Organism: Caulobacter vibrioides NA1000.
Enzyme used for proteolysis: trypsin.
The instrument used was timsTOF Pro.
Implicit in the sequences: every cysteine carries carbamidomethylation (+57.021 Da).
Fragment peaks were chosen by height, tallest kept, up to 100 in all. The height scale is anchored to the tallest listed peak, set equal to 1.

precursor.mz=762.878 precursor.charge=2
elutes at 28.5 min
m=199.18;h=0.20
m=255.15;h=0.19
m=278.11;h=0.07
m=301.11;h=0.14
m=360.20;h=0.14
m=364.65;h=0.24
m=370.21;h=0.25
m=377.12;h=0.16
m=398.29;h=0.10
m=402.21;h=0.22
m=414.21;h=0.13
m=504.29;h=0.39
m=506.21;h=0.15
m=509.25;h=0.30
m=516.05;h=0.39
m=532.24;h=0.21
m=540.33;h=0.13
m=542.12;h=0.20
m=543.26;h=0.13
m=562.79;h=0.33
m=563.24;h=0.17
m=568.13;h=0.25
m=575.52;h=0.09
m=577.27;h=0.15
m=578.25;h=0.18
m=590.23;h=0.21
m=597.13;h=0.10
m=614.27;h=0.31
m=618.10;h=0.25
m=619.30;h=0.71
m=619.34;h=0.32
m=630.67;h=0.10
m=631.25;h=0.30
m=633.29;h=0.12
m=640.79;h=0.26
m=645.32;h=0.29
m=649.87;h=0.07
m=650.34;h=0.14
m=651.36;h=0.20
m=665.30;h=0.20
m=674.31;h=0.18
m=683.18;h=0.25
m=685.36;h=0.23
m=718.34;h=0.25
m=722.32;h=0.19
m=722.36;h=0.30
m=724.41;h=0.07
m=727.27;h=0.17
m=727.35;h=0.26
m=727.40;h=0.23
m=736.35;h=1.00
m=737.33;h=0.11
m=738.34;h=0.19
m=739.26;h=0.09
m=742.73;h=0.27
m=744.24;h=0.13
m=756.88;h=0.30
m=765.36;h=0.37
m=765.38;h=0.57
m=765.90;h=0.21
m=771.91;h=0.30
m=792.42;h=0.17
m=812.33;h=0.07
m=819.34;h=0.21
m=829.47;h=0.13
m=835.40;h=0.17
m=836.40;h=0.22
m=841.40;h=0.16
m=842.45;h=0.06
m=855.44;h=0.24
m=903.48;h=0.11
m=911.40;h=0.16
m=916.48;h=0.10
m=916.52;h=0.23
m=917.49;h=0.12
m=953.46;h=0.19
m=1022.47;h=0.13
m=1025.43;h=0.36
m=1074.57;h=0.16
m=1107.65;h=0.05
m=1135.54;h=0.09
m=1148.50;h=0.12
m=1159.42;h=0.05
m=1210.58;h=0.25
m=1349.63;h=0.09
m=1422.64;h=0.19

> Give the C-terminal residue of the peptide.
R = arginine.

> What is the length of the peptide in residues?
Residues: 14.

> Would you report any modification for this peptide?
The answer is yes: oxidation on M9.

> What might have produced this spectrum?
LLYNDAVAM(ox)TGGQR (confidence 99%)

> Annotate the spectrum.
- a2, 199.18
- y3, 360.20
- b4, 504.29
- b5, 619.30
- y12-H2O++, 640.79
- y6, 665.30
- y7-H2O, 718.34
- y7, 736.35
- y8, 835.40
- b8-H2O, 842.45
- y11, 1135.54

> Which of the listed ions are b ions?
b4 and b5.

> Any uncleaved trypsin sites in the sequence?
Zero missed sites.

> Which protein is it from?
2-oxoacid ferredoxin oxidoreductase Vor (vor, A0A0H3CCR2), residues 526 to 539.